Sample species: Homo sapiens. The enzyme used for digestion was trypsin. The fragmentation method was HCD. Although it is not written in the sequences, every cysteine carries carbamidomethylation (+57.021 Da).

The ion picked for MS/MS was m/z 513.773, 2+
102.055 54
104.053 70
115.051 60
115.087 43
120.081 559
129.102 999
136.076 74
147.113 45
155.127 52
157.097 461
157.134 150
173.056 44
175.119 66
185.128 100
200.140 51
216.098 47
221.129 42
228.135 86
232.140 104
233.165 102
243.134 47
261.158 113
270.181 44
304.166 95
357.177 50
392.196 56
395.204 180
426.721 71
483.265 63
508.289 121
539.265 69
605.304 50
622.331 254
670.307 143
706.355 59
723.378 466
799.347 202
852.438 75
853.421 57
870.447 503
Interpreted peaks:
F immonium	120.08
a1	129.10
Y immonium	136.08
b1	157.10
y1	175.12
int(NL-CO)	200.14
int(TN)	216.10
int(NL)	228.14
y2	232.14
b2	304.17
y3	395.20
y7-H2O(2+)	426.72
y4	508.29
y5-NH3	605.30
y5	622.33
y6-NH3	706.36
y6	723.38
y7-NH3	853.42
y7	870.45
Putative peptide: (carb)-IFTNLYGR
Estimated confidence: near certain
Also possible: n/a
Explained intensity: 73%
Bond coverage: 7 of 7
Source protein: NADH dehydrogenase [ubiquinone] flavoprotein 1, mitochondrial (NDUFV1, P49821)
Location: 41-48
Species: Homo sapiens
Observed mass: 1025.531 Da
Residues the ladder does not order: none